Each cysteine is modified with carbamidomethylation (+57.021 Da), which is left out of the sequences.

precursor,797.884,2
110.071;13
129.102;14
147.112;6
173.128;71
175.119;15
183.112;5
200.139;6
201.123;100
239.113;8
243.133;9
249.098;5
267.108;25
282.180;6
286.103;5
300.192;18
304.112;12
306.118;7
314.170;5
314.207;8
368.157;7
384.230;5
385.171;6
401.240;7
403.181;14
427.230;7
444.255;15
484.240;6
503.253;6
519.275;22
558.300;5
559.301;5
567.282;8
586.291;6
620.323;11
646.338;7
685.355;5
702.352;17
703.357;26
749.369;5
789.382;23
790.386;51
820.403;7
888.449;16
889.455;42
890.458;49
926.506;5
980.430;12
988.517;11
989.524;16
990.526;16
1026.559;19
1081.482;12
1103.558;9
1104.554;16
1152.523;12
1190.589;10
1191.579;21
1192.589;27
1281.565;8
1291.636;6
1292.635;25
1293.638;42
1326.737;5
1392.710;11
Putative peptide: SLLEATCAETPSSTK (0.99)
Formula: C65H111N17O27S | Monoisotopic mass: 1593.7556 Da | Backbone bonds with an ion: 10 of 14 | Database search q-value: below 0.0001 | Source protein: W2 domain-containing protein (PANT1444_LOCUS10982, A0A7S0EN83) | Neutral mass: 1593.753 Da | Stretches of unproven order: S1-L2, P11-T14
Labelled peaks: 201.12 [b2], 173.13 [a2], 519.28 [y5], 129.10 [y1-18], 980.43 [y9], 1152.52 [y11], 1081.48 [y10], 620.32 [y6], 1281.57 [y12], 314.21 [b3], 820.40 [y8], 147.11 [y1], 183.11 [b2-18], 749.37 [y7], 314.17 [internal-LEA]

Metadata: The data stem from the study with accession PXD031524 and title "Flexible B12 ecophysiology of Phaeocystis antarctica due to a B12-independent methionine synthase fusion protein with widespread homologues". The material is from Phaeocystis antarctica. Enzyme used for proteolysis: trypsin. Data were collected on Q Exactive.